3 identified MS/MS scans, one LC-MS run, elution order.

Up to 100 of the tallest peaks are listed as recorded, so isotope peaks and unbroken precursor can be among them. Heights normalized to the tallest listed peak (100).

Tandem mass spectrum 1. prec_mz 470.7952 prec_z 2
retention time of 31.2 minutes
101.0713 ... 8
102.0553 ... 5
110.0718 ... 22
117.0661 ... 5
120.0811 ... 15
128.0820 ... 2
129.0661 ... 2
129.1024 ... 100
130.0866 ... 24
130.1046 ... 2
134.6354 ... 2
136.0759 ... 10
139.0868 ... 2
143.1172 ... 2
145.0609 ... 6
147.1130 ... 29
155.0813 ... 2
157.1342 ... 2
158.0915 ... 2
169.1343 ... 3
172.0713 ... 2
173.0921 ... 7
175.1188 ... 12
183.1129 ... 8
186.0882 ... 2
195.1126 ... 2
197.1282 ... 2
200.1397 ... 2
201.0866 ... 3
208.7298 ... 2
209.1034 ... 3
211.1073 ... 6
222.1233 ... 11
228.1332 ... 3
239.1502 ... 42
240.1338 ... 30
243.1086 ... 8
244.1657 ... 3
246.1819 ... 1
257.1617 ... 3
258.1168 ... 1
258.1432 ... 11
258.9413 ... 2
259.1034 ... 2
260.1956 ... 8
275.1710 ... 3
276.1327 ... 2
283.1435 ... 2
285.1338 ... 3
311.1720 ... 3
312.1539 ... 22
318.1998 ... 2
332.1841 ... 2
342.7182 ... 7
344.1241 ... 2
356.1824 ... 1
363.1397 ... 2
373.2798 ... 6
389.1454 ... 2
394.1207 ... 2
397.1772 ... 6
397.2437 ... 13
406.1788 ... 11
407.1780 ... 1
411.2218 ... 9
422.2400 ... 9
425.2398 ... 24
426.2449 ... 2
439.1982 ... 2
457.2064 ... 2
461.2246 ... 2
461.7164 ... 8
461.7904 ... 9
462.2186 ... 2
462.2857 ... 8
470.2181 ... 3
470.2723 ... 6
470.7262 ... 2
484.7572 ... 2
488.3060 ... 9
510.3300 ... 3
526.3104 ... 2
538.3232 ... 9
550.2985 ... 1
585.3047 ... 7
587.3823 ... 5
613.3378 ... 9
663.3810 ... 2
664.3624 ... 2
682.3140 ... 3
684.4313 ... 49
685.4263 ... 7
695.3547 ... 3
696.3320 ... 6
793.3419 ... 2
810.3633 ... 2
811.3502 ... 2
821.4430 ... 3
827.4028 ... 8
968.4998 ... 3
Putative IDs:
1) QKPVDLLK | near certain, 99%
Modifications: none
Monoisotopic mass: 939.5753 Da
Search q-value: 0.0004
Organism: Homo sapiens
Fragment annotation:
m/z 147.1130: y1
m/z 260.1956: y2
m/z 373.2798: y3
m/z 488.3060: y4
m/z 587.3823: y5
m/z 684.4313: y6
m/z 342.7182: y6(2+)
m/z 257.1617: b2
m/z 129.1024: y1-H2O
m/z 130.0866: y1-NH3
m/z 239.1502: b2-H2O
m/z 240.1338: b2-NH3
m/z 550.2985: b5-H2O
m/z 663.3810: b6-H2O
m/z 664.3624: b6-NH3
m/z 101.0713: a1
m/z 461.7904: parent-H2O(2+)
m/z 462.2857: parent-NH3(2+)
m/z 312.1539: internal PVD
m/z 425.2398: internal PVDL
m/z 538.3232: internal PVDLL
m/z 130.1046: y1-H2O 13C
m/z 426.2449: internal PVDL 13C
Looks chimeric with: SGNALFHASTLHR, 3+, precursor 470.91. Ions: b2 145.0609, y1 175.1188, b3 259.1034, y4 526.3104, y5 613.3378, y7 821.4430

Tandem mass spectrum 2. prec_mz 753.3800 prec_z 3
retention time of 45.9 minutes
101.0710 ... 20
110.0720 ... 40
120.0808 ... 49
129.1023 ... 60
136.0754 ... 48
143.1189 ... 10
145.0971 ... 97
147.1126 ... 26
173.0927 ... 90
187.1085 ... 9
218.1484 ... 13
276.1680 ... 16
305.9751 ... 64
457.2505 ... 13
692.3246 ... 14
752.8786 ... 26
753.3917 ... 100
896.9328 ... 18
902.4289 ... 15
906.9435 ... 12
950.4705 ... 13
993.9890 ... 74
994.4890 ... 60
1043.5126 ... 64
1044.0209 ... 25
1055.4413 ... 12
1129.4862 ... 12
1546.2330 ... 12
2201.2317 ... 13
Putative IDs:
1) TAVSSELRTEVEENQKYFK | very likely, 90%
Modifications: none
Monoisotopic mass: 2257.1226 Da
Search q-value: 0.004
Organism: Homo sapiens
Fragment annotation:
m/z 147.1126: y1
m/z 457.2505: y3
m/z 906.9435: y14(2+)
m/z 950.4705: y15(2+)
m/z 993.9890: y16(2+)
m/z 1043.5126: y17(2+)
m/z 173.0927: b2
m/z 129.1023: y1-H2O
m/z 276.1680: y2-H2O
m/z 145.0971: a2
m/z 187.1085: internal VS
m/z 101.0710: Imm-Q
m/z 120.0808: Imm-F
m/z 136.0754: Imm-Y
m/z 994.4890: y16(2+) 13C
m/z 1044.0209: y17(2+) 13C

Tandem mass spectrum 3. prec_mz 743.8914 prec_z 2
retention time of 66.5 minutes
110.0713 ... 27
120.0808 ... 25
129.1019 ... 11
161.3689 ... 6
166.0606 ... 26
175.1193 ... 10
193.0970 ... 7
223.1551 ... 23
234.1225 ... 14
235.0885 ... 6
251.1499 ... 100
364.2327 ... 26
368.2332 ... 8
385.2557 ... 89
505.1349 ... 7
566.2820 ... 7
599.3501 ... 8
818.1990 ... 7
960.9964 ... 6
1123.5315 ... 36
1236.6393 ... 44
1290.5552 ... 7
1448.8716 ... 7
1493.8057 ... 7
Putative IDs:
1) LHIFDFDVDPLR | very likely, 90%
Modifications: none
Monoisotopic mass: 1485.7616 Da
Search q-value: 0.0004
Organism: Homo sapiens
Fragment annotation:
m/z 175.1193: y1
m/z 385.2557: y3
m/z 599.3501: y5
m/z 1123.5315: y9
m/z 1236.6393: y10
m/z 251.1499: b2
m/z 364.2327: b3
m/z 368.2332: y3-NH3
m/z 223.1551: a2
m/z 110.0713: Imm-H
m/z 120.0808: Imm-F

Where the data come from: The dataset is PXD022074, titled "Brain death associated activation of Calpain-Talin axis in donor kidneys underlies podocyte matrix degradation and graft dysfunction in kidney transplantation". Sample source (organism): Homo sapiens. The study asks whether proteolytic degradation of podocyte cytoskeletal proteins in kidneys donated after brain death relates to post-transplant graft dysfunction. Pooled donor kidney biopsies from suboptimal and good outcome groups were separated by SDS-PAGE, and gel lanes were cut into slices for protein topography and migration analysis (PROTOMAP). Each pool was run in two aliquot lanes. Sample conditions: run type: fraction series; material: kidney cortex biopsy, pooled; fraction: gel slice 06. Peptides were generated by digestion with trypsin. Instrument for these spectra: Q Exactive HF.